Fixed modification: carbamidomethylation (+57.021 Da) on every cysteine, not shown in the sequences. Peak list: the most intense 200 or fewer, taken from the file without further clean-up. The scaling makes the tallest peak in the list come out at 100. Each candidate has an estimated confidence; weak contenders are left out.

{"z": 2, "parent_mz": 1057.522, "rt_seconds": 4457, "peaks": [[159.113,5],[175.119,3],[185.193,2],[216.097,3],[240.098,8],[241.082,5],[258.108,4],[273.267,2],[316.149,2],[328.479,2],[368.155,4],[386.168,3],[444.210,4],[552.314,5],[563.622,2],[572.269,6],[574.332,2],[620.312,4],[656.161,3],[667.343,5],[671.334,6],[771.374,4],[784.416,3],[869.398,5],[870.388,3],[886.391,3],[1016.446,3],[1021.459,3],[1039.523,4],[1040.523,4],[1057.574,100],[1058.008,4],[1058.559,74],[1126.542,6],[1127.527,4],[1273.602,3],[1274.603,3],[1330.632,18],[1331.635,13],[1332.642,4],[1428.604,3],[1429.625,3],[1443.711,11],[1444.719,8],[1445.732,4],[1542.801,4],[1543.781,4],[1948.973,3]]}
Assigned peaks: y4 (552.314), y5 +D (667.343), y7 +SD (869.398), y9 +GL (1039.523), y10 +S (1126.542), y11 +F (1273.602), y12 +G (1330.632), y13 +I (1443.711), y14 +V (1542.801), b3 +SVE (316.149), b4 +Q (444.210), b5 +Q (572.269), b6 +V (671.334), b7 +I (784.416), a2 (159.113), int(EQ-H2O) (240.098), int(EQ) (258.108), int(EQQ-H2O) (368.155), int(EQQ) (386.168), y9+i (1040.523), y11+i (1274.603), y12+i (1331.635), y12+2i (1332.642), y13+i (1444.719), y13+2i (1445.732)
Assignment: SVEQQVIGFSGLSDDKNYK
Assignment confidence: 99%
Lower-ranked matches: none in contention
Mods: none
Intensity explained: 37%
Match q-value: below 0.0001
From protein: BAG family molecular chaperone regulator 5 (BAG5, Q9UL15)
Residues the ladder does not order: S1-E3, G11-L12, S13-D14, K16-K19

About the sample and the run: The specimen is from Homo sapiens. The sample: material: retinal pigment epithelium, organelle-enriched fraction; clinical group: no AMD (Minnesota Grading System stage 1). Cleaved with trypsin. Analysis was carried out on Orbitrap Fusion Lumos.